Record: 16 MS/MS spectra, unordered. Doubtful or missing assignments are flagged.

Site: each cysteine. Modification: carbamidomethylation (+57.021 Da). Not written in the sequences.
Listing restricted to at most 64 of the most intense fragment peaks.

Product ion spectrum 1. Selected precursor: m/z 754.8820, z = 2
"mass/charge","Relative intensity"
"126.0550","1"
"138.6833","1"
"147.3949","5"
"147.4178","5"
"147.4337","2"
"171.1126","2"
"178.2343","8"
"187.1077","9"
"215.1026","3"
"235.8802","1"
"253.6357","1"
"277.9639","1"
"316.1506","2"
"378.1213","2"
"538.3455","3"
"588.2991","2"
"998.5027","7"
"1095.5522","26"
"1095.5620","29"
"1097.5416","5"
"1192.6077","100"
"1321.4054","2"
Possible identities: {"DVTPPGGSGSDLHLR as its M+1 isotope": 0.90}
Chemical formula: C63H102N20O23
Source protein: Hemolin (LOC113500009, A0A7E5W7H7)
Position in protein: 835-849
Stretches of unproven order: D1-V2, G6-D11, L12-R15
Peak annotations:
187.1077 a2
215.1026 b2
316.1506 b3
538.3455 y4
588.2991 y12-NH3++
998.5027 y10
1095.5522 y11
1192.6077 y12

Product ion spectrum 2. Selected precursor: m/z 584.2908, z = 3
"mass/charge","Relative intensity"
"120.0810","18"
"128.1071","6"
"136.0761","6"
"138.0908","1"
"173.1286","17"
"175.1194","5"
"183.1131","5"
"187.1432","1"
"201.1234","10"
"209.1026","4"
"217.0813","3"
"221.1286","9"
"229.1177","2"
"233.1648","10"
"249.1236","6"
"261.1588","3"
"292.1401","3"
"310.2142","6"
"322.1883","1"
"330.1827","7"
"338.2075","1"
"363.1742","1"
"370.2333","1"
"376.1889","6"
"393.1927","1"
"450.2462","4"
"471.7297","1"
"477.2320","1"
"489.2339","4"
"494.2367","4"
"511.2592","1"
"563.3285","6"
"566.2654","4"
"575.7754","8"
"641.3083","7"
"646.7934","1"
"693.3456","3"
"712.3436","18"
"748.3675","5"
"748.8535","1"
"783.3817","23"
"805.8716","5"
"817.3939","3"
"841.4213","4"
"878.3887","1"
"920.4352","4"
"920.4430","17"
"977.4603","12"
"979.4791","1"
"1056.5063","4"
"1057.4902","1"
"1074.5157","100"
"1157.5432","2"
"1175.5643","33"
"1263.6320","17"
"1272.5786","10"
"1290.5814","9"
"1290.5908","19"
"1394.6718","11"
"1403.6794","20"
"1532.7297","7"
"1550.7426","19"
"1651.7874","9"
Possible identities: unidentified

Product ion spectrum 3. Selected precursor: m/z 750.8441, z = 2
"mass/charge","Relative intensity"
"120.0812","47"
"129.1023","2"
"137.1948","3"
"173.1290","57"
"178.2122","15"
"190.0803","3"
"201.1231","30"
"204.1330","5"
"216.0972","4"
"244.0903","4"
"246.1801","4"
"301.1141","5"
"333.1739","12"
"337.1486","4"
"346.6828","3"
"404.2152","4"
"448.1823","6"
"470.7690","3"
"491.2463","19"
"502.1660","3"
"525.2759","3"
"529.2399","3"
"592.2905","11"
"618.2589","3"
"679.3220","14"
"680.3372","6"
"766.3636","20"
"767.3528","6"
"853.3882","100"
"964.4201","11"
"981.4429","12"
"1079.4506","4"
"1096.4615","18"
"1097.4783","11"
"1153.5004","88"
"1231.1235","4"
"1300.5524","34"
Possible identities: {"SLFGN[Deamidated]QSSSTSAGEK": 0.98}
Chemical formula: C61H97N17O27
Source protein: Nuclear pore complex protein Nup50-like (LOC113507998, A0A7E5X0P3)
Position in protein: 361-375
Stretches of unproven order: S1-L2, G13-K15
Peak annotations:
120.0812 Imm-F
129.1023 y1-H2O
173.1290 a2
201.1231 b2
216.0972 QS internal
244.0903 N[Deamidated]Q internal
301.1141 GN[Deamidated]Q internal
333.1739 y3
404.2152 y4
448.1823 FGN[Deamidated]Q internal
491.2463 y5
592.2905 y6
679.3220 y7
766.3636 y8
853.3882 y9
964.4201 y10-NH3
981.4429 y10
1079.4506 b11-H2O
1096.4615 y11
1097.4783 b11
1153.5004 y12
1300.5524 y13

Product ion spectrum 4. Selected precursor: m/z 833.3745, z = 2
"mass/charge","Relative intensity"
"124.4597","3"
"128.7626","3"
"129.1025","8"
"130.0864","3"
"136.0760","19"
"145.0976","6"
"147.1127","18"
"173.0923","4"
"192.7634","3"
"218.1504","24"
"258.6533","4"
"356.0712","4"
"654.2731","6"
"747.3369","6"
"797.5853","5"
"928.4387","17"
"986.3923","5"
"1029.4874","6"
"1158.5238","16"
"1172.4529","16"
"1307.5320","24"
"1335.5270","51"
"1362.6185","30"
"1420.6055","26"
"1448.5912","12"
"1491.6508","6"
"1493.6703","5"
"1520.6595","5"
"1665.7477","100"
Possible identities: {"ATMGFETPEEGYLAK, carrying a sodium ion in place of a proton (+21.982 Da) at an undetermined site": 0.90}
Peak annotations:
129.1025 y1-H2O
130.0864 y1-NH3
136.0760 Imm-Y
145.0976 a2
147.1127 y1
173.0923 b2
218.1504 y2
747.3369 y13++
928.4387 y8
986.3923 b9
1029.4874 y9
1158.5238 y10
1172.4529 b11
1307.5320 a12
1335.5270 b12
1362.6185 y12
1420.6055 a13
1448.5912 b13
1493.6703 y13
1665.7477 parent

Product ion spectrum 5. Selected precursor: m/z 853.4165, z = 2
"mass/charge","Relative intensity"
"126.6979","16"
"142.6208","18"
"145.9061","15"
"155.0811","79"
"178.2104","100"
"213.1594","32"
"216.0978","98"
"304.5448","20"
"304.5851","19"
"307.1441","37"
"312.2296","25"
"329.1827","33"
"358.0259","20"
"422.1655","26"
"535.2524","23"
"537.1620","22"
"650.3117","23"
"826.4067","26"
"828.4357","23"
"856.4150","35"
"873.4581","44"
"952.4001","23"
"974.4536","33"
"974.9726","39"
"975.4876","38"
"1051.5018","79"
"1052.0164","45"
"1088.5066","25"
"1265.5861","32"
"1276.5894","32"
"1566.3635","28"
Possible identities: {"SQLLEM[Oxidation]NPLQIDCK as its M+1 isotope": 0.75}
Peak annotations:
216.0978 b2
307.1441 y2
329.1827 b3
422.1655 y3
535.2524 y4
856.4150 y7-NH3
873.4581 y7

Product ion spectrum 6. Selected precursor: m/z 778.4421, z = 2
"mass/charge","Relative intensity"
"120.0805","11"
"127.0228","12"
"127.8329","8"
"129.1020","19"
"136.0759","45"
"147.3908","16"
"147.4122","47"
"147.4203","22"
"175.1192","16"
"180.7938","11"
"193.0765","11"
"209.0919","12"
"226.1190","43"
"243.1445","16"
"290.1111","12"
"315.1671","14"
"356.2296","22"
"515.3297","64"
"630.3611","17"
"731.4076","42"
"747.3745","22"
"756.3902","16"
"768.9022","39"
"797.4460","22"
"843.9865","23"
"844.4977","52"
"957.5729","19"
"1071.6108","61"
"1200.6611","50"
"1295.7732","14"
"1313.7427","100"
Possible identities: {"NKLENLLTN[Deamidated]NLIR": 0.95}
Chemical formula: C67H118N20O22
Stretches of unproven order: N1-K2, N10-I12
Peak annotations:
175.1192 y1
226.1190 b2-NH3
243.1445 b2
356.2296 b3
515.3297 y4
630.3611 y5
731.4076 y6
844.4977 y7
957.5729 y8
1071.6108 y9
1200.6611 y10
1313.7427 y11

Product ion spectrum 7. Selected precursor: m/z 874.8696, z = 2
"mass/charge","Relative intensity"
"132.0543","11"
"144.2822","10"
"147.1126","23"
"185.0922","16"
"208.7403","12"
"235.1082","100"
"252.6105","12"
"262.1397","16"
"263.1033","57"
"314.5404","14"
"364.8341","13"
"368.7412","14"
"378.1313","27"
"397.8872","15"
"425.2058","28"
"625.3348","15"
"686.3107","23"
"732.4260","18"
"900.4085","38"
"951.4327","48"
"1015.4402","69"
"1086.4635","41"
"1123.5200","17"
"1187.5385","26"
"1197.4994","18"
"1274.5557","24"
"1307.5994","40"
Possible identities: {"DFDPSTAN[Deamidated]M[Oxidation]QSLYDK": 0.95}
Chemical formula: C74H109N17O30S
Source protein: Rab GDP dissociation inhibitor (LOC113506161, A0A7E5WXB4)
Position in protein: 159-173
Stretches of unproven order: D1-F2, M9-L12
Peak annotations:
147.1126 y1
185.0922 PS internal
235.1082 a2
262.1397 y2
263.1033 b2
378.1313 b3
425.2058 y3
686.3107 y12++
900.4085 y7
1015.4402 y8
1086.4635 y9
1123.5200 y10-CH4SO
1187.5385 y10
1274.5557 y11

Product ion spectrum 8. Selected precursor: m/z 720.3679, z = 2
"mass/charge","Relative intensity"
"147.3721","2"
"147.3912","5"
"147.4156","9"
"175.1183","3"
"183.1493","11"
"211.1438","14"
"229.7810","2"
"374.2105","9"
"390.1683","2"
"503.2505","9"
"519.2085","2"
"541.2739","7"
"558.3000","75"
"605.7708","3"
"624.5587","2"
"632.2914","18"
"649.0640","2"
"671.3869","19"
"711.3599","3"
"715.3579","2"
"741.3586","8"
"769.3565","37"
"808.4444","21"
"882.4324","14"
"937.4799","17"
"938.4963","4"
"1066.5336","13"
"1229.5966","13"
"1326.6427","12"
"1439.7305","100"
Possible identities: no confident match

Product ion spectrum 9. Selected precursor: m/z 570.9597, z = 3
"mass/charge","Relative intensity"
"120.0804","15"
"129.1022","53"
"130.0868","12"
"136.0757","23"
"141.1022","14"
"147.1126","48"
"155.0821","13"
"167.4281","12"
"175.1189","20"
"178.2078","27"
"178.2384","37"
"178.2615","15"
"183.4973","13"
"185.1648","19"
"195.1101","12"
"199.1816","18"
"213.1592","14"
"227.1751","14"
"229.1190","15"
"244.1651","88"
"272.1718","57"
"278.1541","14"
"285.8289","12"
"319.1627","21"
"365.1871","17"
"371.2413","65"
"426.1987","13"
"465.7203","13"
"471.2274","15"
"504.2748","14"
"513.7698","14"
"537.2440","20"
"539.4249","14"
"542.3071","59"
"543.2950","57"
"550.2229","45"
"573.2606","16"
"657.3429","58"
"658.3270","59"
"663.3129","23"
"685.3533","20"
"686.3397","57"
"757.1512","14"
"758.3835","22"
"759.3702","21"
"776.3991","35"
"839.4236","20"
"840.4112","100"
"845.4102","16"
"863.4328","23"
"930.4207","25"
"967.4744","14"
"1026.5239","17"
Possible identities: {"KGEQEIPGLTDGN[Deamidated]VPR": 0.80}
Peak annotations:
175.1189 y1
272.1718 y2
371.2413 y3
426.1987 b4-NH3
513.7698 y10++
543.2950 y5
658.3270 y6
685.3533 b6
759.3702 y7
839.4236 b8
1026.5239 y10

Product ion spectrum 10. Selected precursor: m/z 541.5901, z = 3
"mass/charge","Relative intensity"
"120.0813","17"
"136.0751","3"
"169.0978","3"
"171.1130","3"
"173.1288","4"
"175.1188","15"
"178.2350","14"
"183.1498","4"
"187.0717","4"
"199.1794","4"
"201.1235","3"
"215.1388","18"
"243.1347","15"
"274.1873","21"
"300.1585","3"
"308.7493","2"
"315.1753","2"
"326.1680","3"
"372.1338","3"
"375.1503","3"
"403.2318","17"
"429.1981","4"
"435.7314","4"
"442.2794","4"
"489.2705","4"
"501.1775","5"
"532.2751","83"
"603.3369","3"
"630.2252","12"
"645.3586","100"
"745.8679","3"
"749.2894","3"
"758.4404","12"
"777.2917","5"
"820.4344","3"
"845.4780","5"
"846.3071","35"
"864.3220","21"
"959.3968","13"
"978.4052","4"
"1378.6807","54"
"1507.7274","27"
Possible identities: {"SM[Oxidation]HEEFSILEEVR as its M+1 isotope": 0.95}
Chemical formula: C69H108N18O25S
Source protein: Cerebellar degeneration-related protein 2-like isoform X1 (LOC113504502, A0A7E5WPI9)
Position in protein: 261-273
Stretches of unproven order: S1-H3
Peak annotations:
120.0813 Imm-F
173.1288 SI-CO internal
175.1188 y1
201.1235 SI internal
215.1388 LE-CO internal
243.1347 LE internal
274.1873 y2
372.1338 b3
403.2318 y3
501.1775 b4
532.2751 y4
630.2252 b5
645.3586 y5
749.2894 a6
758.4404 y6
777.2917 b6
845.4780 y7
846.3071 b7-H2O
864.3220 b7
959.3968 b8-H2O

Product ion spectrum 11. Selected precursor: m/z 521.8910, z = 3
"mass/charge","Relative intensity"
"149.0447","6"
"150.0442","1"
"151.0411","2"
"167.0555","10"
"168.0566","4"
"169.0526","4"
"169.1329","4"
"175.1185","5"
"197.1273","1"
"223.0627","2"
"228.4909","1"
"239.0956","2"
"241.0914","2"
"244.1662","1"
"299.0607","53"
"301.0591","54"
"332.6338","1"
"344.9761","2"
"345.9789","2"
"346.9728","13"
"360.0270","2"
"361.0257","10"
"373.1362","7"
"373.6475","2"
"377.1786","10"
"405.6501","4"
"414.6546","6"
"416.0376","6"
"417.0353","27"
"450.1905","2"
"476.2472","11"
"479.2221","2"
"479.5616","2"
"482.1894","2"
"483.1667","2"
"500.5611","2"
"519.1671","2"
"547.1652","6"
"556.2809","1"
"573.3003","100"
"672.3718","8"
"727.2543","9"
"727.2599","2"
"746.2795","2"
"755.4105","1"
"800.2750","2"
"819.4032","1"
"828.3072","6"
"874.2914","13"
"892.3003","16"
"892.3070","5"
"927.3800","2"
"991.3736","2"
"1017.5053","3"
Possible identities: {"MM[Dioxidation]DHPTM[Oxidation]VPVSDR": 0.45, "M[Dioxidation]MDHPTM[Oxidation]VPVSDR": 0.40}
Too few site-determining ions to place the modification firmly.
Source protein: RNA helicase (LOC113495046, A0A7E5VM76)
Position in protein: 358-370
Peak annotations for the leading candidate:
169.1329 VP-CO internal
175.1185 y1
197.1273 VP internal
373.1362 b6++
377.1786 y3
476.2472 y4
500.5611 parent-CH4SO+++
519.1671 a4
547.1652 b4
573.3003 y5
672.3718 y6
727.2543 b6-H2O
755.4105 y7-CH4SO
819.4032 y7
828.3072 b7-CH4SO
874.2914 b7-H2O
892.3003 b7
991.3736 b8
1017.5053 y9

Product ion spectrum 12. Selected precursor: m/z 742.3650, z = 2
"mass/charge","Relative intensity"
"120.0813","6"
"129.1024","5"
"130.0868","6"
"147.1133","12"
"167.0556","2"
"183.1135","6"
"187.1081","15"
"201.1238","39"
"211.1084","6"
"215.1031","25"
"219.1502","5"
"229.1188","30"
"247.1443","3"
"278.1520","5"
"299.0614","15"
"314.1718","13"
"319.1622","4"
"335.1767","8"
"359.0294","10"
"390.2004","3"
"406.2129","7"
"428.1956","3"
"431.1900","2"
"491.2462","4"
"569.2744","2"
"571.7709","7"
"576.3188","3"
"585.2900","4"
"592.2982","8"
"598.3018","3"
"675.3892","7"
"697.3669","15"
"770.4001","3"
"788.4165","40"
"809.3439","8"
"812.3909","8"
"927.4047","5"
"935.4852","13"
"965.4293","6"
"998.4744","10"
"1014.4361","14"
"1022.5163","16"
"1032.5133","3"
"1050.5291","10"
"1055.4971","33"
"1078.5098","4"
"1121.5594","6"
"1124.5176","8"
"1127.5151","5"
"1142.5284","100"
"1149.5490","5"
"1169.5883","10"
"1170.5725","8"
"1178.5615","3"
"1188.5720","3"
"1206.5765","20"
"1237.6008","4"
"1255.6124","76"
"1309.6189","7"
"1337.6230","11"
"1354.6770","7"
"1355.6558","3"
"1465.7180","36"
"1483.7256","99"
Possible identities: {"EVISGWDVGIAGMK plus a sodium ion in place of a proton (+21.982 Da), site not determined": 0.90}
Peak annotations:
129.1024 y1-H2O
130.0868 y1-NH3
147.1133 y1
201.1238 a2
211.1084 b2-H2O
229.1188 b2
278.1520 y2
335.1767 y3
406.2129 y4
571.7709 y11++
576.3188 y6
675.3892 y7
809.3439 b7
812.3909 y8
965.4293 b9
998.4744 y9
1050.5291 a10
1055.4971 y10
1078.5098 b10
1121.5594 a11
1124.5176 y11-H2O
1142.5284 y11
1149.5490 b11
1188.5720 b12-H2O
1206.5765 b12
1237.6008 y12-H2O
1255.6124 y12
1309.6189 a13
1337.6230 b13
1354.6770 y13
1483.7256 parent

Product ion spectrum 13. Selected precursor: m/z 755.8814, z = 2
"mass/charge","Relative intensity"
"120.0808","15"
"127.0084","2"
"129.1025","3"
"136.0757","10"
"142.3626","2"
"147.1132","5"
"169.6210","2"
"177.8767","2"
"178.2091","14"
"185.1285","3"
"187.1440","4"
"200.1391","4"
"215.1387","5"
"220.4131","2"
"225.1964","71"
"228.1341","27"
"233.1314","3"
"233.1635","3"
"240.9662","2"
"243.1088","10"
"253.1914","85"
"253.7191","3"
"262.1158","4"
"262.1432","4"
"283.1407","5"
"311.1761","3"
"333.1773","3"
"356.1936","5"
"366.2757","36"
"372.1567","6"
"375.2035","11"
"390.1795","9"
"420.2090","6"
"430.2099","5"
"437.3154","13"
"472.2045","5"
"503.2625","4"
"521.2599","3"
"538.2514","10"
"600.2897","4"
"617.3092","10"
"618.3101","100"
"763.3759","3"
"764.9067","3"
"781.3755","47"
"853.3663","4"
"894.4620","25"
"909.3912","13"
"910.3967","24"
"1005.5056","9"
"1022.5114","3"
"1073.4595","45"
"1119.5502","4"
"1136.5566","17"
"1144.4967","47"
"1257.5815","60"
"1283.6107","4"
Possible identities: {"[Carbamyl]-AIFNQLYPTSADK": 0.85}
Chemical formula: C68H103N17O22
Source protein: Probable 26S proteasome non-ATPase regulatory subunit 3 (LOC113493512, A0A7E5VGA7)
Position in protein: 78-90
Stretches of unproven order: A1-I2
Peak annotations:
120.0808 Imm-F
129.1025 y1-H2O
136.0757 Imm-Y
147.1132 y1
200.1391 a2
228.1341 b2
262.1432 y2
333.1773 y3
356.1936 NQL internal
375.2035 b3
390.1795 FNQ internal
420.2090 y4
472.2045 PTSAD internal
503.2625 IFNQ internal
521.2599 y5
600.2897 y6-H2O
617.3092 b5
618.3101 y6
763.3759 y7-H2O
781.3755 y7
894.4620 y8
1005.5056 y9-NH3
1022.5114 y9
1119.5502 y10-NH3
1136.5566 y10
1283.6107 y11

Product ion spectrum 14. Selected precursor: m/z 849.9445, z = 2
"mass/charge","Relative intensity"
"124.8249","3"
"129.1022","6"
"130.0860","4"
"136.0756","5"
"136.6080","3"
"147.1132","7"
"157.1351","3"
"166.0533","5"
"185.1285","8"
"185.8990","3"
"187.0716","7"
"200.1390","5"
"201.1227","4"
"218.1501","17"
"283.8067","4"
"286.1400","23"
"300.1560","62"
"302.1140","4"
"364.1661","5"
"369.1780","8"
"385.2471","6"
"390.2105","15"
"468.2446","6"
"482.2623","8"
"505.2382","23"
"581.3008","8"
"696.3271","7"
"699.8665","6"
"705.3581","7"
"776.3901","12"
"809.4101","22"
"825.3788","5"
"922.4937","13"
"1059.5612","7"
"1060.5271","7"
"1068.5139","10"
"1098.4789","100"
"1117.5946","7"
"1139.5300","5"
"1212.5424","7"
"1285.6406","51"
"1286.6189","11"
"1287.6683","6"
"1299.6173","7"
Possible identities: {"LADLPEHIIDYAEAK as its M+1 isotope": 0.99}
Chemical formula: C77H120N18O25
Source protein: DNA mismatch repair protein Msh2 (LOC113498334, A0A7E5W1F4)
Position in protein: 831-845
Stretches of unproven order: L1-A2, P5-E6, Y11-E13
Peak annotations:
129.1022 y1-H2O
130.0860 y1-NH3
136.0756 Imm-Y
147.1132 y1
157.1351 a2
185.1285 b2
187.0716 AD internal
200.1390 y2-H2O
201.1227 y2-NH3
218.1501 y2
300.1560 b3
581.3008 y5
696.3271 y6
699.8665 y12++
705.3581 PEHIID internal
776.3901 b7
809.4101 y7
922.4937 y8
1059.5612 y9
1117.5946 b10
1285.6406 y11

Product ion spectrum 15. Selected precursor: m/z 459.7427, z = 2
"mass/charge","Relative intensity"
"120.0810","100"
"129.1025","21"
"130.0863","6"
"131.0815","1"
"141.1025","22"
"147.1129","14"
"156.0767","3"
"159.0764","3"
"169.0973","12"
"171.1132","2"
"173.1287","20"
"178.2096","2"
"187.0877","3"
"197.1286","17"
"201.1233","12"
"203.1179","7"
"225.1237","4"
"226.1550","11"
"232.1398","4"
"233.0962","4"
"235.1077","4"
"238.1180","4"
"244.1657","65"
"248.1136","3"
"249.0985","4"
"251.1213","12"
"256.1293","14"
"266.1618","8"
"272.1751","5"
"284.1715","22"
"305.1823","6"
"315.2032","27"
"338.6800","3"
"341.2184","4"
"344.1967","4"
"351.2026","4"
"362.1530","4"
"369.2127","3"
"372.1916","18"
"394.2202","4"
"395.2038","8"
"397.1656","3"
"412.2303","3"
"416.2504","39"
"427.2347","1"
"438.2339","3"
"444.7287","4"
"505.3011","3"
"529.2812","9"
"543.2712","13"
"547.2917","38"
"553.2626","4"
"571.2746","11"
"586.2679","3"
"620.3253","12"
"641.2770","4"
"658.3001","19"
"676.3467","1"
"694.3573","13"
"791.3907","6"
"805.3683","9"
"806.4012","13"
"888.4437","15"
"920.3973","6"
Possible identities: {"[Glu->pyro-Glu]-ELFMTAPK": 0.75}
Peak annotations:
120.0810 Imm-F
129.1025 y1-H2O
130.0863 y1-NH3
141.1025 AP-CO internal
147.1129 y1
169.0973 AP internal
197.1286 a2
225.1237 b2
226.1550 y2-H2O
233.0962 MT internal
244.1657 y2
315.2032 y3
338.6800 y6-H2O++
344.1967 a3
372.1916 b3
416.2504 y4
529.2812 y5-H2O
547.2917 y5
586.2679 b5-H2O
676.3467 y6-H2O
694.3573 y6

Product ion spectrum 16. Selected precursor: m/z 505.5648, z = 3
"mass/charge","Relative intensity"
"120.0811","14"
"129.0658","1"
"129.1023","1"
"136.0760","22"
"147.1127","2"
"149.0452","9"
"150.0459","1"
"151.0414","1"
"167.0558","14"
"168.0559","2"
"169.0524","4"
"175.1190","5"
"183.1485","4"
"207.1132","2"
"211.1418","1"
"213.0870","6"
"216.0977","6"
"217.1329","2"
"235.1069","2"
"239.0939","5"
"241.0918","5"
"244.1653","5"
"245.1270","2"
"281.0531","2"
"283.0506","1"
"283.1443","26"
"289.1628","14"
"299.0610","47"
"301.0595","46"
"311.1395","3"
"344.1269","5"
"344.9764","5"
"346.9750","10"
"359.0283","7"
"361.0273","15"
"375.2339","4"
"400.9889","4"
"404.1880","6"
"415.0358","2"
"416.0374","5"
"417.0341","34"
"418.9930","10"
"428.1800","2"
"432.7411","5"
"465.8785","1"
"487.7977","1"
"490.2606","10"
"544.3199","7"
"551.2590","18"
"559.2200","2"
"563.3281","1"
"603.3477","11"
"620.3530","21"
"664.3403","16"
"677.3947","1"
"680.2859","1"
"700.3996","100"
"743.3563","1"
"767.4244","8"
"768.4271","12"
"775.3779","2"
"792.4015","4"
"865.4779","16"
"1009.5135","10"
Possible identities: {"TNPDMYQLFDNR as its M+1 isotope": 0.99}
Chemical formula: C65H96N18O22S
Source protein: procollagen-lysine 5-dioxygenase (LOC113495745, A0A7E5VQ53)
Position in protein: 541-552
Stretches of unproven order: T1-N2, P3-D4
Peak annotations:
120.0811 Imm-F
136.0760 Imm-Y
175.1190 y1
216.0977 b2
289.1628 y2
404.1880 y3
428.1800 b4
551.2590 y4
559.2200 b5
664.3403 y5
775.3779 y6-NH3
792.4015 y6

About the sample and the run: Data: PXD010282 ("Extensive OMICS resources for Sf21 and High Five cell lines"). Organisms in this study: Spodoptera frugiperda and Trichoplusia ni. The peptides come from proteins digested with trypsin. Charge deconvolution was applied to those fragments whose charge was readable.